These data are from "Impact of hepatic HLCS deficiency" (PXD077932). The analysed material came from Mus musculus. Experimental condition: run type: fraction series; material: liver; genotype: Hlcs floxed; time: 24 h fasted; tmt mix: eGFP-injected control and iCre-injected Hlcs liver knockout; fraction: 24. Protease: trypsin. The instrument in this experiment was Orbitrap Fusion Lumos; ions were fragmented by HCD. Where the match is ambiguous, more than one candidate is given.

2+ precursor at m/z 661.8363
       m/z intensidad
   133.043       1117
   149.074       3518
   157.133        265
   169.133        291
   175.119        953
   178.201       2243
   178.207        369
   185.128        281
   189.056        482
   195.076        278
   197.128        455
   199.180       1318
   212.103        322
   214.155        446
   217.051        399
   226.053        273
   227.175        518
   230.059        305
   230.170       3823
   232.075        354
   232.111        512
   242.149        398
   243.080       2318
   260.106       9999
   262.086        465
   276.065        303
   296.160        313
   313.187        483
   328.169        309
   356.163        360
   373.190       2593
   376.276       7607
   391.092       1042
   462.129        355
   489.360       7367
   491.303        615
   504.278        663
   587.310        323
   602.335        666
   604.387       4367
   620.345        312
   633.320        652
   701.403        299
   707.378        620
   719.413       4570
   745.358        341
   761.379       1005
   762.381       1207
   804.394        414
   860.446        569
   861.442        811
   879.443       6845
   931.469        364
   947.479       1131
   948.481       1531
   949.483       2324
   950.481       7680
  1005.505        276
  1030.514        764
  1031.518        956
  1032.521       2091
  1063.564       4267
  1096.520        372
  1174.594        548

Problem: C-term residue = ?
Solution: Lysine [K].

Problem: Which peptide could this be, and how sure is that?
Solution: MQLAC[Carbamidomethyl]DDLK[TMT6plex]
Certainty: 99%

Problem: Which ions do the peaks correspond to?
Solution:
* 133.043 = imm. C(cam)
* 157.133 = int(LA-28)
* 185.128 = int(LA)
* 214.155 = int(QL-28)
* 230.170 = cleaved tag
* 232.075 = int(AC[Carbamidomethyl])
* 232.111 = a2
* 242.149 = int(QL)
* 243.080 = b2-17
* 260.106 = b2
* 276.065 = int(C[Carbamidomethyl]D)
* 313.187 = int(QLA)
* 356.163 = b3-17
* 373.190 = b3
* 376.276 = y1
* 391.092 = int(C[Carbamidomethyl]DD)
* 462.129 = int(AC[Carbamidomethyl]DD)
* 489.360 = y2
* 587.310 = y8-18^2
* 604.387 = y3
* 701.403 = y4-18
* 719.413 = y4
* 879.443 = y5
* 950.481 = y6
* 1063.564 = y7
* 1174.594 = y8-17

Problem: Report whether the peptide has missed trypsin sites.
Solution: No missed cleavages.

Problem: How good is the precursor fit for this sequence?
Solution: Referenced to the computed m/z of 661.8359, the error is +0.6 ppm.